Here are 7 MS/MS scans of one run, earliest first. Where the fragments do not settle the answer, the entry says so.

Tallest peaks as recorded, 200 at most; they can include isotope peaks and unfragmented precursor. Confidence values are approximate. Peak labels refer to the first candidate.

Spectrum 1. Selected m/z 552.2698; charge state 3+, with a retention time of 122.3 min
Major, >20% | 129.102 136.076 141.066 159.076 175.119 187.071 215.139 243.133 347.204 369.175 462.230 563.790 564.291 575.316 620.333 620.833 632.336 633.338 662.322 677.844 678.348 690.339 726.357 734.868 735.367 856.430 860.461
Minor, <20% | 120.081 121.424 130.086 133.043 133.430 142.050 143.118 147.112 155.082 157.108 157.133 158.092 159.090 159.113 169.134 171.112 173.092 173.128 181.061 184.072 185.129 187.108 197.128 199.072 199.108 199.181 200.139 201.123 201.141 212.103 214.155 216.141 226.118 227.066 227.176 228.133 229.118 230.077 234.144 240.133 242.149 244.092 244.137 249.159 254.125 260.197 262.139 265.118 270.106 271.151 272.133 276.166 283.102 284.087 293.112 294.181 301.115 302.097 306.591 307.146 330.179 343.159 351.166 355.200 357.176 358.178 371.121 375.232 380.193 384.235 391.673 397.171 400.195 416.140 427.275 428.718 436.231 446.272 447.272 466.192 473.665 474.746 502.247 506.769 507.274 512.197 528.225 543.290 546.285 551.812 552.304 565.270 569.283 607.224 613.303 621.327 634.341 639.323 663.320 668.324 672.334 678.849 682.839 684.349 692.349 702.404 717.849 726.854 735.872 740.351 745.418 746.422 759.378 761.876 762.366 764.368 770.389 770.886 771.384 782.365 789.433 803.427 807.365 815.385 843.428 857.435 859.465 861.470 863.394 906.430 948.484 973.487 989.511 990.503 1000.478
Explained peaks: 159.076 a2, 734.868 y12++, 620.333 y10++, 735.367 y12++ isotope, 563.790 y9++, 677.844 y11++, 678.348 y11++ isotope, 856.430 y7, 175.119 y1, 187.071 b2, 620.833 y10++ isotope, 662.322 y5, 726.357 y12-NH3++, 564.291 y9++ isotope, 120.081 Imm-F, 436.231 y3, 770.886 y13++ isotope, 428.718 y7++, 726.854 y12-NH3++ isotope, 770.389 y13++, 200.139 int IN-CO, 201.123 int DI-CO, 735.872 y12++ 2nd isotope, 506.769 y8++, 771.384 y13++ 2nd isotope, 759.378 y6, 512.197 b5-NH3, 678.849 y11++ 2nd isotope, 857.435 y7 isotope, 380.193 y6++, 271.151 y2-H2O, 416.140 b4, 284.087 b3-NH3, 663.320 y5 isotope, 230.077 int ND, 157.108 y1-H2O, 391.673 b7-NH3++, 229.118 int DI, 301.115 b3, 158.092 y1-NH3, 384.235 int INR, 761.876 y13-NH3++, 272.133 y2-NH3, 507.274 y8++ isotope, 343.159 int NDI, 283.102 b3-H2O, 228.133 int IN, 201.141 int IN-CO isotope, 565.270 y4
Top candidate: N(deam)ANDINRPPPEFNR
Confidence: 98%
Cleavages seen: 12 of 13
Order taken from the database: F12-N13

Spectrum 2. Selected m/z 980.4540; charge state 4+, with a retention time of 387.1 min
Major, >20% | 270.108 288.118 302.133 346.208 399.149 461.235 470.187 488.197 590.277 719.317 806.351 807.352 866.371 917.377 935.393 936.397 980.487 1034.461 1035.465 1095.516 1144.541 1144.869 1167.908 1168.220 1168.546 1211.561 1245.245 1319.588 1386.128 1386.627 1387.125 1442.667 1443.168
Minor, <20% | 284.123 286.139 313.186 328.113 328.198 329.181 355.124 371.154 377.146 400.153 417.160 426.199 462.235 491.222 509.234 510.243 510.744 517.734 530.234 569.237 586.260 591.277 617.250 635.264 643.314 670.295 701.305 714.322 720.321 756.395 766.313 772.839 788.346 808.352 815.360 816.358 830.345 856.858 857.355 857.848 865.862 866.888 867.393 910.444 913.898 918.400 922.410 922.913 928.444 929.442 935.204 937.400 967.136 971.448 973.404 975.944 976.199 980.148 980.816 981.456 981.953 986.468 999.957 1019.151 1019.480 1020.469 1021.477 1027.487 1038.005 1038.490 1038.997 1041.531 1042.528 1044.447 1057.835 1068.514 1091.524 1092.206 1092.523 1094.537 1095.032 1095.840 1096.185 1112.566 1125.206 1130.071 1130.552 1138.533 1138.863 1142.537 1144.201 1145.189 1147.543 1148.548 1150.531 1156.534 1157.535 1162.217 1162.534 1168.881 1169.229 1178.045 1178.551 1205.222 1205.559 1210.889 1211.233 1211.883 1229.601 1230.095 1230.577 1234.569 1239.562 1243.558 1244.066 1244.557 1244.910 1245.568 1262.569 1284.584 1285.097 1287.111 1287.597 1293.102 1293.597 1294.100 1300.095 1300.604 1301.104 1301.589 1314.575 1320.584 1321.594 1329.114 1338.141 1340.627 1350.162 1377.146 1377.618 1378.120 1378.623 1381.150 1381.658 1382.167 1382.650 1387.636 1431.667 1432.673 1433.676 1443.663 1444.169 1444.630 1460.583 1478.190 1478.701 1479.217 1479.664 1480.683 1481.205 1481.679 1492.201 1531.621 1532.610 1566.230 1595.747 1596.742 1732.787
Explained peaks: 935.393 y8, 806.351 y7, 1386.627 b26++ isotope, 1386.128 b26++, 1034.461 y9, 1387.125 b26++ 2nd isotope, 270.108 b3-H2O, 399.149 b4-H2O, 590.277 y5, 1144.541 y31+++ isotope, 1319.588 y12, 288.118 b3, 936.397 y8 isotope, 1144.869 y31+++ 2nd isotope, 807.352 y7 isotope, 1211.561 y33+++ 2nd isotope, 461.235 y4, 1443.168 b27++ isotope, 470.187 b5-H2O, 1442.667 b27++, 488.197 b5, 917.377 y8-H2O, 346.208 y3, 866.371 b17++ isotope, 1035.465 y9 isotope, 719.317 y6, 302.133 int ATE, 1300.604 b24++ isotope, 865.862 b17++, 1443.663 b27++ 2nd isotope, 1243.558 b23++, 1432.673 y13, 1211.233 y33+++ isotope, 1038.005 y18++, 1144.201 y31+++, 1595.747 y14, 1387.636 b26++ 3rd isotope, 1320.584 y12 isotope, 1147.543 y10, 1433.676 y13 isotope, 1596.742 y14 isotope, 1300.095 b24++, 1244.557 b23++ 2nd isotope, 329.181 y3-NH3, 1381.658 y25++ isotope, 1244.066 b23++ isotope, 1377.618 b26-NH3++, 1478.701 y27++ isotope, 1095.032 y19++ isotope, 1478.190 y27++, 1381.150 y25++, 591.277 y5 isotope, 1444.169 b27++ 3rd isotope, 417.160 b4, 328.198 y3-H2O, 976.199 parent-NH3++++ isotope, 284.123 int ATE-H2O, 857.355 b17-NH3++, 808.352 y7 2nd isotope, 1378.120 b26-NH3++ isotope, 922.913 b18++ isotope, 1230.095 y22++ isotope, 1148.548 y10 isotope, 975.944 parent-NH3++++, 1229.601 y22++, 1378.623 b26-NH3++ 2nd isotope, 1301.104 b24++ 2nd isotope, 830.345 b16++, 517.734 y9++, 286.139 int IGD, 720.321 y6 isotope, 1492.201 b28++, 1210.889 y33+++, 1287.111 y23++, 1301.589 y12-H2O, 1329.114 y24-NH3++, 937.400 y8 2nd isotope, 766.313 b15++, 1732.787 y15, 1262.569 y11, 530.234 int TQHY, 1094.537 y19++, 913.898 b18-NH3++, 400.153 b4-H2O isotope, 856.858 b17-H2O++, 1460.583 b14, 617.250 b6-H2O, 1020.469 b20-H2O++, 701.305 y6-H2O, 462.235 y4 isotope, 377.146 int FND, 313.186 int QAL, 635.264 b6, 1531.621 b15, 922.410 b18++, 1382.167 y25++ 2nd isotope, 788.346 y7-H2O, 1321.594 y12 2nd isotope
Top candidate: DATEAFNDVGHSTDAQALLTQHYIGDIVESEEDQAK isolated at M+1
Confidence: 99%
Cleavages seen: 25 of 35
Order taken from the database: D1-T3, N7-V9, G10-H11, S12-T13, L19-Q21, Q34-K36

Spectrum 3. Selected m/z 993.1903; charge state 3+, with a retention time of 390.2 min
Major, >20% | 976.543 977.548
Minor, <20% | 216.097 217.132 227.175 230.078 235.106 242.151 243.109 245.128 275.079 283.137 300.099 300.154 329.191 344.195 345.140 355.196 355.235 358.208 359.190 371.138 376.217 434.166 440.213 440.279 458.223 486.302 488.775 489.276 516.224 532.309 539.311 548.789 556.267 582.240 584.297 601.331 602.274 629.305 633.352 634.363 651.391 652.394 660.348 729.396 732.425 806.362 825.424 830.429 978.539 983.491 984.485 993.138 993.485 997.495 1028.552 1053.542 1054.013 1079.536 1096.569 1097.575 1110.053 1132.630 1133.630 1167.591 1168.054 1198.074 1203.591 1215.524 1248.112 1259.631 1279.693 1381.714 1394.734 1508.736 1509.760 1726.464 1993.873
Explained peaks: 976.543 y9, 977.548 y9 isotope, 1132.630 y11, 633.352 y6, 488.775 y9++, 732.425 y7, 532.309 y5, 245.128 int PF, 629.305 b5, 983.491 b9, 1096.569 b10, 825.424 b7, 217.132 int PF-CO, 227.175 b2, 1133.630 y11 isotope, 344.195 int VPF, 1279.693 y12, 376.217 y3, 489.276 y9++ isotope, 355.235 b3, 601.331 int PFVTGV, 355.196 int PVTG, 434.166 int NDFG, 1394.734 y13, 1097.575 b10 isotope, 243.109 int QN, 1079.536 b10-NH3, 230.078 int ND, 242.151 int IQ, 358.208 y3-H2O, 516.224 int IQNC(cam), 359.190 y3-NH3, 275.079 int NC(cam)
Top candidate: IIQNC(cam)PVTGIATSINDFGVPFVTGVQTK isolated at M+1
Confidence: 95%
Could also be: IIQNC(cam)PVTGIATSIN(deam)DFGVPFVTGVQTK [5%]
Cleavages seen: 14 of 27
Order taken from the database: N4-C5, P6-V7, T8-G9, A11-N15, G18-V19, P20-F21, G24-V25, Q26-K28

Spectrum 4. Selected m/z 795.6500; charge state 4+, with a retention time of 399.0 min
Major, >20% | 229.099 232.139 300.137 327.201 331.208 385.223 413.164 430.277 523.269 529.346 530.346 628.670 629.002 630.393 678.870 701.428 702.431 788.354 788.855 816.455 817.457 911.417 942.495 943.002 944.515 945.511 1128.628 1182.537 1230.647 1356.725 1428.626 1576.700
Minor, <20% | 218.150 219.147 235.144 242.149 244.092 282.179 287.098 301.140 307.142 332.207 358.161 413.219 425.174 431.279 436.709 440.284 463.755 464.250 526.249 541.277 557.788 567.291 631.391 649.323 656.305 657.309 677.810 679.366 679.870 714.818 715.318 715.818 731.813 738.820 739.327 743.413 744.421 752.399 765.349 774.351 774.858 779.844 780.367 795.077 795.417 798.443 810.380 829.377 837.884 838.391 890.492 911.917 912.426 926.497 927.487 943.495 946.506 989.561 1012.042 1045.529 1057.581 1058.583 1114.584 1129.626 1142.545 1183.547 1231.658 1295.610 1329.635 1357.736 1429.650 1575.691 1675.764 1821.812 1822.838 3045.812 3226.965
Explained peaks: 430.277 y4, 300.137 int PMA, 816.455 y8, 701.428 y7, 630.393 y6, 944.515 y9, 232.139 y2, 678.870 y13++, 529.346 y5, 817.457 y8 isotope, 331.208 y3, 229.099 int PM, 945.511 y9 isotope, 788.354 b14++, 1128.628 y11, 1356.725 y13, 702.431 y7 isotope, 327.201 b3, 788.855 b14++ isotope, 911.417 b16++, 530.346 y5 isotope, 1576.700 b14 isotope, 1428.626 b13, 413.219 int PMAL, 779.844 b14-NH3++, 631.391 y6 isotope, 837.884 b15++, 1057.581 y10, 242.149 int LQ, 679.366 y13++ isotope, 431.279 y4 isotope, 244.092 int QD, 656.305 int PMALQD, 679.870 y13++ 2nd isotope, 927.487 y9-NH3, 752.399 y14++, 1058.583 y10 isotope, 1575.691 b14, 1142.545 b10, 838.391 b15++ isotope, 1821.812 b16, 463.755 y9-H2O++, 657.309 int PMALQD isotope, 715.318 b13++ isotope, 714.818 b13++, 912.426 b16++ 2nd isotope, 1357.736 y13 isotope, 911.917 b16++ isotope, 541.277 int PMALQ, 715.818 b13++ 2nd isotope, 946.506 y9 2nd isotope, 440.284 b4, 301.140 int PMA isotope, 1129.626 y11 isotope, 926.497 y9-H2O, 425.174 int GEHT, 798.443 y8-H2O, 677.810 b12-NH3++, 829.377 b15-NH3++, 464.250 y9-NH3++, 287.098 int NDG
Top candidate: VNLIGEHTDYNDGFVFPMALQDATVVVGR isolated at M+2
Confidence: 99%
Cleavages seen: 17 of 28
Order taken from the database: V1-L3, G5-Y10, N11-G13, P17-M18, G28-R29

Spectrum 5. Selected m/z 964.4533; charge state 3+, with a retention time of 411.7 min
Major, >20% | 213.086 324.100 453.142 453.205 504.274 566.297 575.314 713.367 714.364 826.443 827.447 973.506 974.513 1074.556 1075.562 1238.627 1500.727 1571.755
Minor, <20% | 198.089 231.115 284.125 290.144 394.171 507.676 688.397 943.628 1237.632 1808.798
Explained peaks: 713.367 y5, 1074.556 y8, 324.100 b2, 826.443 y6, 453.142 b3, 453.205 y3, 974.513 y7 isotope, 714.364 y5 isotope, 827.447 y6 isotope, 1075.562 y8 isotope, 1238.627 y9 isotope, 566.297 y4, 973.506 y7, 213.086 int PD, 284.125 int PDA, 1237.632 y9, 290.144 y2
Top candidate: YC(cam)ELDNKPDALADFYTFLFIYDR isolated at M+2
Confidence: 85%
Could also be: something else [15%]
Cleavages seen: 10 of 22
Order taken from the database: Y1-C2, L4-F14, D22-R23

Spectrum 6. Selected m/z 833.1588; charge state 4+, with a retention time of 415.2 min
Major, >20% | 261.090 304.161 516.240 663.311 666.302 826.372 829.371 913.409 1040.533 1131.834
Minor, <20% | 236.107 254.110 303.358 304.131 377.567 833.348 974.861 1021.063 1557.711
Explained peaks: 304.161 y2, 516.240 y4, 913.409 y7, 261.090 int ME, 826.372 y6, 663.311 y5, 666.302 y11++
Top candidate: GIGLTVDADNPLVMEILTGSPSSFSYFPDER isolated at M+2
Confidence: 60%
Could also be: something else [40%]

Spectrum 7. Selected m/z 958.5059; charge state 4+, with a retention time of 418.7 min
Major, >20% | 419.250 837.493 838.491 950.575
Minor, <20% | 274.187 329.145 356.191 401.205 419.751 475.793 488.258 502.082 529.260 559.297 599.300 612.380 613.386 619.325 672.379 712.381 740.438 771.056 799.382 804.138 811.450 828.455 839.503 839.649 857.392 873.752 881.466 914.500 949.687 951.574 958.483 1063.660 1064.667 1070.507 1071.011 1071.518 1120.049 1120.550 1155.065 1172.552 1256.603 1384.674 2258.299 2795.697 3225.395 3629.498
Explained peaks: 837.493 y8, 838.491 y8 isotope, 950.575 y9, 419.250 y8++, 612.380 y6, 951.574 y9 isotope, 419.751 y8++ isotope, 811.450 b8, 329.145 int AEQ, 712.381 b7, 1063.660 y10, 1120.550 b22++ isotope, 1120.049 b22++, 475.793 y9++, 1071.518 b21++ 2nd isotope, 740.438 y7, 1064.667 y10 isotope, 1070.507 b21++, 1071.011 b21++ isotope, 274.187 y2, 613.386 y6 isotope, 401.205 int SLAE
Top candidate: IGLVEEAVEQSVEGDAAYHAAVSLAEQILPQGPLAVR isolated at M+1
Confidence: 90%
Cleavages seen: 10 of 36
Order taken from the database: I1-A7, E9-A21, S23-Q27, G32-A35, V36-R37

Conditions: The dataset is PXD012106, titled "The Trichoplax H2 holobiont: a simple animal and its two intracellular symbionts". In terms of species, the sample is from Trichoplax sp. H2. Experimental condition: material: whole animals. Protease: trypsin. Acquisition: HCD on Q Exactive.